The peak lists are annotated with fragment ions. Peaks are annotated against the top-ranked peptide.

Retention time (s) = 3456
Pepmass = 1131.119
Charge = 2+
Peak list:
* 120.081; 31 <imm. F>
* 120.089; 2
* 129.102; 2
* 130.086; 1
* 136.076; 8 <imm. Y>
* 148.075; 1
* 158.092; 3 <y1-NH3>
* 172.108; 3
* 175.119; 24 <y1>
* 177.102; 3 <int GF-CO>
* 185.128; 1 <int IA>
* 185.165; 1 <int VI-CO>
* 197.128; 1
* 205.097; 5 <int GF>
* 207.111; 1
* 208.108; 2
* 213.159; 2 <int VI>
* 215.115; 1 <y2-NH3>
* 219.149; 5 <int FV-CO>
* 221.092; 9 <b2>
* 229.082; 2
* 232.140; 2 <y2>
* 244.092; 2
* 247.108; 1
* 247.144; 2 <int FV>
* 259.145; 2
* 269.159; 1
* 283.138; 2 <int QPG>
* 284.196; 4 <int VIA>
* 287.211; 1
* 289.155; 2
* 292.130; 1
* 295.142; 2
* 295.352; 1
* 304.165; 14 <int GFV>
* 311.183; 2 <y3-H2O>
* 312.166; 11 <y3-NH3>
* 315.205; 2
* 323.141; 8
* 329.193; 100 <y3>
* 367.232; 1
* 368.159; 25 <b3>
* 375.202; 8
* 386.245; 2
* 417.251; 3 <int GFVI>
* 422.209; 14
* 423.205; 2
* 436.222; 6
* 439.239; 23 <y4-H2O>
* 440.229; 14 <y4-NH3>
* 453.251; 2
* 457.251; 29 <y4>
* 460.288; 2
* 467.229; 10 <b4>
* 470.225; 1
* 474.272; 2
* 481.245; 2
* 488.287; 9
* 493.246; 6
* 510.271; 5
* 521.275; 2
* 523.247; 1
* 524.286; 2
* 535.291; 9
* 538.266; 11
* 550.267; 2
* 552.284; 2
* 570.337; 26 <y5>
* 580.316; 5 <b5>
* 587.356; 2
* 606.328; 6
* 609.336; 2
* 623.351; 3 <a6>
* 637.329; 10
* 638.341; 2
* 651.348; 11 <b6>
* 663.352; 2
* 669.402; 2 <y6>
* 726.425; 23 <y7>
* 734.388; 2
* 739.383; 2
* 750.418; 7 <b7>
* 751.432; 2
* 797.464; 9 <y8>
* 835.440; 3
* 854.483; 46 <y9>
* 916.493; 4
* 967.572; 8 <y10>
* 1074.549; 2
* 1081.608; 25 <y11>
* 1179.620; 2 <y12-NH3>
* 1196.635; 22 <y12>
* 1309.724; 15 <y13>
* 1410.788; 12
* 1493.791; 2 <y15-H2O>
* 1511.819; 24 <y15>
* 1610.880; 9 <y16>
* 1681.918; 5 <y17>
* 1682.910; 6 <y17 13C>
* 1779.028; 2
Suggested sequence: YGFVIAVTTIDNIGAGVIQPGR [0.99]
Molecular formula: C103H165N27O30 | Cleavages seen: 19 of 21 | Protein: DNA-directed RNA polymerase II subunit RPB7 (POLR2G, P62487) | Location: 42-63 | Species: Homo sapiens

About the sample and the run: The analysed material came from Homo sapiens. Digestion of the proteins employed trypsin. Fragmentation by HCD.